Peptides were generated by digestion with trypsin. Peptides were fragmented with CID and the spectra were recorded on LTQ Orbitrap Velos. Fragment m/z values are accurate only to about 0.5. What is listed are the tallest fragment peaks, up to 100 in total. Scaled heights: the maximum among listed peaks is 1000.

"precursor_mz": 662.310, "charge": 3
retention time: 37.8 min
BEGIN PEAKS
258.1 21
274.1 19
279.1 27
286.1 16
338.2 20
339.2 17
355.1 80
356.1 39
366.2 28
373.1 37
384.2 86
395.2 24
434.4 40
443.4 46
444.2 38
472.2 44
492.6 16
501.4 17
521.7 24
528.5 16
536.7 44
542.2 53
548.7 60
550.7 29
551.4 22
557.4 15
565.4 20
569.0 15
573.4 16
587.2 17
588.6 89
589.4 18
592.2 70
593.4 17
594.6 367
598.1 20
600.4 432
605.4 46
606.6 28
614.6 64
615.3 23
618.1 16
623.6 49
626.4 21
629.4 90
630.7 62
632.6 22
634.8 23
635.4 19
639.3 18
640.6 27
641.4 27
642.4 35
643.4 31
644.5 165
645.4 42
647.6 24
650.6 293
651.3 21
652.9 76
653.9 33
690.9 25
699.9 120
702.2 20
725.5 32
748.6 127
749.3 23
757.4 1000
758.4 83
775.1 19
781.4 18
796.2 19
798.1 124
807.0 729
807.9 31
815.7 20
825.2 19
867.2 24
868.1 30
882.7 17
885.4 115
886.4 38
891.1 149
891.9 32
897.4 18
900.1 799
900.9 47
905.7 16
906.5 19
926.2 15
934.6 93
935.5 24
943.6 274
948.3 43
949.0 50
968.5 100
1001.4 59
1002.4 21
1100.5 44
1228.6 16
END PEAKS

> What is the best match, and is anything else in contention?
VSWVDDKGNVQTNM(+15.99)GYR (secure, 99%)

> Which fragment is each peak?
338.2 is y2; 355.1 is b3-H2O; 373.1 is b3; 395.2 is y3; 472.2 is b4; 542.2 is y4; 600.4 is y15+++; 629.4 is y16+++; 642.4 is y11++; 699.9 is y12++; 702.2 is b6; 748.6 is y13-H2O++; 757.4 is y6 or y13++; 798.1 is y14-H2O++; 807.0 is y14++; 885.4 is y7; 886.4 is y7 isotope; 891.1 is y15-H2O++; 900.1 is y15++; 934.6 is y16-H2O++; 943.6 is y16++; 1001.4 is b9; 1002.4 is b9 isotope; 1100.5 is b10

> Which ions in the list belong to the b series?
b3, b4, b6, b9 and b10.

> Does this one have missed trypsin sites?
Yes, 1; the enzyme did not cut after K7.

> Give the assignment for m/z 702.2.
m/z 702.2 corresponds to b6, i.e. the first 6 residues (VSWVDD), charge 1+.